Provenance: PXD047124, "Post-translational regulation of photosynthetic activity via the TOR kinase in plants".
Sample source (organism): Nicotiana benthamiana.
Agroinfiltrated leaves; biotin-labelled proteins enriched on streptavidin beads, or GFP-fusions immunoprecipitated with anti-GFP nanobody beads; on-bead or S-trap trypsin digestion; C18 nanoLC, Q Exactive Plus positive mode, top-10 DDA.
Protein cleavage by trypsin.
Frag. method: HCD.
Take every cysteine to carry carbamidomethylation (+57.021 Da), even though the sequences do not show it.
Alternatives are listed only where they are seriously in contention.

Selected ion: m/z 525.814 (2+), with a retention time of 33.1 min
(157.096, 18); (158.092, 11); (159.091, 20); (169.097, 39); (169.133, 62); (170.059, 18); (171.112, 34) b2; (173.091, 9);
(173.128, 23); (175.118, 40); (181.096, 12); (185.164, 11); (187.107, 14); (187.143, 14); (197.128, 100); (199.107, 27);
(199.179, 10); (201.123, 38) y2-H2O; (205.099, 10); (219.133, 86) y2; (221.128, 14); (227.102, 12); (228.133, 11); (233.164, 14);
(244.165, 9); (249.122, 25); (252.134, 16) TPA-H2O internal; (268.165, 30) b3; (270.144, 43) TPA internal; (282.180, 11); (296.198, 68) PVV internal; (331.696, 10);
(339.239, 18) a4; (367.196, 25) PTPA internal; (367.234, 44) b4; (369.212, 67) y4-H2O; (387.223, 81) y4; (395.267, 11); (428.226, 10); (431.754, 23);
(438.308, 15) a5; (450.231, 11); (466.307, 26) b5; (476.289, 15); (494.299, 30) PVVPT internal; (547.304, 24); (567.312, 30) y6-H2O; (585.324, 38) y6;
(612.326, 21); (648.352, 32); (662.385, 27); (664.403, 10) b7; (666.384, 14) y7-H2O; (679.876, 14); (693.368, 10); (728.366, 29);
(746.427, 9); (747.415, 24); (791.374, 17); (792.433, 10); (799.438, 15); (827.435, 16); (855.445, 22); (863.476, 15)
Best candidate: VAPVVPTPATV
Conf.: firm, 99%
PTMs: none
Monoisotopic mass: 1049.6121 Da
Share of listed intensity explained: 44%
Bonds covered: 6 of 10
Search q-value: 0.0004
Measured neutral mass: 1049.613 Da